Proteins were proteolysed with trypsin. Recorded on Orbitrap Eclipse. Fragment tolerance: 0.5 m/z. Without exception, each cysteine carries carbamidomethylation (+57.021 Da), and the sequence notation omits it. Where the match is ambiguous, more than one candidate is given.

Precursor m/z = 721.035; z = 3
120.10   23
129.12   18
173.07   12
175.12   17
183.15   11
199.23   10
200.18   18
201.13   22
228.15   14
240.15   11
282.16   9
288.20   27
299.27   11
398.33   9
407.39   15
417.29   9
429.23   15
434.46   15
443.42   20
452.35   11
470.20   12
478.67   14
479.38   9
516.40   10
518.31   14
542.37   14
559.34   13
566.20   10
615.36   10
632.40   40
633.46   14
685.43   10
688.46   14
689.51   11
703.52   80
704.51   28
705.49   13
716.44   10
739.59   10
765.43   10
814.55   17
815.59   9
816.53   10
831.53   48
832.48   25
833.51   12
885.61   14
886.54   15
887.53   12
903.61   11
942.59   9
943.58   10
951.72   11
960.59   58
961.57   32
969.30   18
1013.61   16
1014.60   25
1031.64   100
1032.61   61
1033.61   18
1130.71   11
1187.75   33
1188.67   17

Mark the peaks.
y1 (175.12), y2 (288.20), y3 (417.29), y4 (518.31), y5 (632.40), y6 (703.52), y7 (831.53), y8 (960.59), y11 (1187.75), b2 (228.15), b3 (299.27), b5 (559.34), b6 (688.46), b7 (816.53), b8 (903.61), b15²⁺ (765.43), y5-NH3 (615.36), y6-H2O (685.43), y7-NH3 (814.55), y8-H2O (942.59), y8-NH3 (943.58), b5-NH3 (542.37), b8-H2O (885.61), b8-NH3 (886.54), b10²⁺ or y9²⁺ (516.40), y10²⁺ or b11²⁺ (566.20), y9-H2O or b10-H2O (1013.61), y9-NH3 or b10-NH3 (1014.60), y9 or b10 (1031.64), y10 or b11 (1130.71), immonium F (120.10), y5+i (633.46), y6+i (704.51), y7-NH3+i (815.59), y7+i (832.48), y8+i (961.57), y11+i (1188.67)

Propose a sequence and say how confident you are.
QVAFLEQSAGVAEQANTELR
Estimated probability: 0.99